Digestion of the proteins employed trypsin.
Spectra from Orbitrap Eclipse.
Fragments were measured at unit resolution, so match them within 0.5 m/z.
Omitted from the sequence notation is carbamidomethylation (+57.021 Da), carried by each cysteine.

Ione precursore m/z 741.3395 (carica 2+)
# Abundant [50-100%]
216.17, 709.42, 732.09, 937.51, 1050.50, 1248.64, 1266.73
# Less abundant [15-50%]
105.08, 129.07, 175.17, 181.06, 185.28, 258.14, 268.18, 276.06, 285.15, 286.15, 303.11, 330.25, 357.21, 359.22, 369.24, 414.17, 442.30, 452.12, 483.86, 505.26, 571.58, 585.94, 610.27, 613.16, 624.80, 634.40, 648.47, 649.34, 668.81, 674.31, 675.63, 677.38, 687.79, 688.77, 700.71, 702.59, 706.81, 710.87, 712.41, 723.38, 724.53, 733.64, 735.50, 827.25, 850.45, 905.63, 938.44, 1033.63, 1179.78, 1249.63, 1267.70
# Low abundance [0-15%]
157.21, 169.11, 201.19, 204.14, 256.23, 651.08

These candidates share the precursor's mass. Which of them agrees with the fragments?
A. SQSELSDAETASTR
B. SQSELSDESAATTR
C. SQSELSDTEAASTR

C, SQSELSDTEAASTR.

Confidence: 99%
Labelled peaks:
- 175.17: y1
- 505.26: y5
- 634.40: y6
- 735.50: y7
- 850.45: y8
- 937.51: y9
- 1050.50: y10
- 1266.73: y12
- 216.17: b2
- 303.11: b3
- 157.21: y1-H2O
- 285.15: b3-H2O
- 286.15: b3-NH3
- 414.17: b4-H2O
- 732.09: precursor-H2O(2+)
- 938.44: y9 13C
- 1267.70: y12 13C